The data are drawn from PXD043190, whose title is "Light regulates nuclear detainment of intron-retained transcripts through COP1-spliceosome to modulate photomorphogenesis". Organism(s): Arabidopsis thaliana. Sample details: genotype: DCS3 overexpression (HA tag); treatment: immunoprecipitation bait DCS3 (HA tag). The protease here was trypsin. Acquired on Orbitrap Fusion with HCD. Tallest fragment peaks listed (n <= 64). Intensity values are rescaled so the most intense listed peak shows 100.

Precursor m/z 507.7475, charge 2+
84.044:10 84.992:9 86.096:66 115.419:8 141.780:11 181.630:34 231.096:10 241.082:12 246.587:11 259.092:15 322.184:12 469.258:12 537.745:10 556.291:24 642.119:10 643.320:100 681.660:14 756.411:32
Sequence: EEISSFFR (confidence 0.99)
Molecular formula: C46H67N11O15
Calculated monoisotopic mass: 1013.4818 Da
Precursor error: -1.3 ppm
Matched intensity: 73%
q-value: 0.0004
Fragment ions: immonium E-H2O (84.04), immonium L/I (86.10), a2 (231.10), b2-H2O (241.08), b2 (259.09), y2 (322.18), y3 (469.26), y4 (556.29), y5 (643.32), y6 (756.41)